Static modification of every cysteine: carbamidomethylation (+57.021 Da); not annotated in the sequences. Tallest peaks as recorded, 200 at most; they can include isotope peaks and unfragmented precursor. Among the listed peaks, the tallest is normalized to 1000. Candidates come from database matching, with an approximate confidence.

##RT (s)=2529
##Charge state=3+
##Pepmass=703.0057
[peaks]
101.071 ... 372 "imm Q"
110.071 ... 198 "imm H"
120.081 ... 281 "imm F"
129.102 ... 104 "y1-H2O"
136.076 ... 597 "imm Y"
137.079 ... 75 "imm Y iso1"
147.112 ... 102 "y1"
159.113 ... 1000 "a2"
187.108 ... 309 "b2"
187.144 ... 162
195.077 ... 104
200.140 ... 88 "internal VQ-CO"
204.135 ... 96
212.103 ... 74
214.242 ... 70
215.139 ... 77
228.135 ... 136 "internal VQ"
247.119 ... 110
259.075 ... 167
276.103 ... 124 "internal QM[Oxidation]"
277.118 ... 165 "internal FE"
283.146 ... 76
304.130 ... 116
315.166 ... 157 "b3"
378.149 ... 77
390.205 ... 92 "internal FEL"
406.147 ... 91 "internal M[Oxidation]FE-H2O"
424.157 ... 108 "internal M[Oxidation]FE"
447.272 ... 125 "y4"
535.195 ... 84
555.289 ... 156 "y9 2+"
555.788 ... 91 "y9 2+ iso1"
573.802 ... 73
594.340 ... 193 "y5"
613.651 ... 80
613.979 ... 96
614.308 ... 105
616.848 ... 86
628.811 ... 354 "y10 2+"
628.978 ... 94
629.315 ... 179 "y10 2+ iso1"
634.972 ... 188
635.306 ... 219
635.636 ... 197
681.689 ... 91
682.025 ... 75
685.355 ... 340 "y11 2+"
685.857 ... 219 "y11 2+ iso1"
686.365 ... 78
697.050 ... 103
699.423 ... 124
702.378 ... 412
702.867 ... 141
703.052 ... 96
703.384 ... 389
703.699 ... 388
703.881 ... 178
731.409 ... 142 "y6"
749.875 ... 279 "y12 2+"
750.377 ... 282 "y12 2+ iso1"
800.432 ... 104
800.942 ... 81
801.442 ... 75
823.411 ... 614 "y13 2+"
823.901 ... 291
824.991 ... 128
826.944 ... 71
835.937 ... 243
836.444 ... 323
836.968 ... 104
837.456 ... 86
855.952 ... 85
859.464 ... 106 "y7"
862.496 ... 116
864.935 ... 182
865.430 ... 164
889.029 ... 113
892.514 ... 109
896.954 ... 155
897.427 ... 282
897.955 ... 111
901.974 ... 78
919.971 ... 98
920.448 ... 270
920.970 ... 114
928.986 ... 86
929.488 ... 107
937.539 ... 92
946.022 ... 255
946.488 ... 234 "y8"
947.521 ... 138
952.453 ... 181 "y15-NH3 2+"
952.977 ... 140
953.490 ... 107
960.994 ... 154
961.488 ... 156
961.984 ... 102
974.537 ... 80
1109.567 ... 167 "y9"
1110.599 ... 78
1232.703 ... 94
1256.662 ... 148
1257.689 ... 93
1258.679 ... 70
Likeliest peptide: SVQM[Oxidation]FELFYSQHFSGRK
P(correct): 99%
Elemental formula: C96H139N25O27S; Matched intensity: 44%; Taxon: Homo sapiens; Order not shown by the fragments: S1-V2, S14-R16

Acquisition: Material from Homo sapiens was analysed. Digestion: trypsin. Fragmented using HCD.